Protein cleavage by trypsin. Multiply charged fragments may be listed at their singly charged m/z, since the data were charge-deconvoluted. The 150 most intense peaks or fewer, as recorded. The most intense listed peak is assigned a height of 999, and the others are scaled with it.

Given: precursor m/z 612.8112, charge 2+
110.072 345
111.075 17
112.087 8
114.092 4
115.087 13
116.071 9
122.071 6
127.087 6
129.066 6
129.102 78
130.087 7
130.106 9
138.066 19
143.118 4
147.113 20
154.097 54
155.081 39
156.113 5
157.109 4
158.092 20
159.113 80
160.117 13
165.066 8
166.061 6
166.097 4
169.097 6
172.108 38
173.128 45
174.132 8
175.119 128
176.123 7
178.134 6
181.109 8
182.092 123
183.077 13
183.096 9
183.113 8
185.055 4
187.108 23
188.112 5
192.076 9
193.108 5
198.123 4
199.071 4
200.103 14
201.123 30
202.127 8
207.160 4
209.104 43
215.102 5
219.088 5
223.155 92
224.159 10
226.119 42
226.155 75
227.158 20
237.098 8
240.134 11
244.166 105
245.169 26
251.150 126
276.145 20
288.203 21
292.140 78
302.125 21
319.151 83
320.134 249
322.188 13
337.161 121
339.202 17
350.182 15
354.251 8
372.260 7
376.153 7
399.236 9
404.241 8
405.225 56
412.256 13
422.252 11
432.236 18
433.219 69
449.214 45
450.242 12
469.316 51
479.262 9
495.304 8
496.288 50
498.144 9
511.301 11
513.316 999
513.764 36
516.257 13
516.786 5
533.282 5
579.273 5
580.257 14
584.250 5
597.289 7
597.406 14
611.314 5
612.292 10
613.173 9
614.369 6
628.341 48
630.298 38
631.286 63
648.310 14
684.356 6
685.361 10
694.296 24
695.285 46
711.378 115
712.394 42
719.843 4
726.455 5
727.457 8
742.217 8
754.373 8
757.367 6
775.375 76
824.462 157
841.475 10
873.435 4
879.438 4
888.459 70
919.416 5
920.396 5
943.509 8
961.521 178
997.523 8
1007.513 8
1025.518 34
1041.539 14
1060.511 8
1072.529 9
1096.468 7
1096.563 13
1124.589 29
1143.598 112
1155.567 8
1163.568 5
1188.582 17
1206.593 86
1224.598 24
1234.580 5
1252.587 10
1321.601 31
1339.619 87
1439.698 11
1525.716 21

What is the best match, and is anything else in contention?
#1 QAHLM(+15.99)DPQLR - 99%

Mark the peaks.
[(110.072, "H immonium"), (111.075, "H immonium isotope"), (112.087, "R-NH3 immonium"), (157.109, "y1-H2O+"), (158.092, "y1-NH3+"), (172.108, "a2+"), (175.119, "y1+"), (176.123, "y1+ isotope"), (181.109, "int(AH-CO)"), (182.092, "b2-H2O+"), (183.077, "b2-NH3+"), (183.096, "b2-H2O+ isotope"), (198.123, "int(PQ-CO)"), (200.103, "b2+"), (209.104, "int(AH)"), (223.155, "int(HL-CO)"), (224.159, "int(HL-CO) isotope"), (226.119, "int(PQ)"), (251.150, "int(HL)"), (288.203, "y2+"), (319.151, "b3-H2O+"), (320.134, "b3-NH3+"), (322.188, "int(AHL)"), (337.161, "b3+"), (339.202, "int(PQL)"), (376.153, "int(LM(+15.99)D)"), (399.236, "y3-NH3+"), (422.252, "a4+"), (432.236, "b4-H2O+"), (433.219, "b4-NH3+"), (450.242, "b4+"), (495.304, "y4-H2O+"), (496.288, "y4-NH3+"), (513.316, "y4+"), (533.282, "b5-CH4SO+"), (579.273, "b5-H2O+"), (580.257, "b5-NH3+"), (628.341, "y5+"), (648.310, "b6-CH4SO+"), (694.296, "b6-H2O+"), (695.285, "b6-NH3+"), (711.378, "y6-CH4SO+"), (757.367, "y6-H2O+"), (775.375, "y6+"), (824.462, "y7-CH4SO+"), (888.459, "y7+"), (919.416, "b8-H2O+"), (920.396, "b8-NH3+"), (961.521, "y8-CH4SO+"), (1007.513, "y8-H2O+"), (1025.518, "y8+"), (1096.563, "y9+")]

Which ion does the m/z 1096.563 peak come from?
Assignment for m/z 1096.563: y9+, i.e. the last 9 residues (AHLMDPQLR), charge 1+.

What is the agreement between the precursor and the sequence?
With a calculated m/z of 612.8113, the error comes to -0.2 ppm.

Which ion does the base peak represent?
What appears at m/z 513.316 is y4+, namely the last 4 residues (PQLR), charge 1+.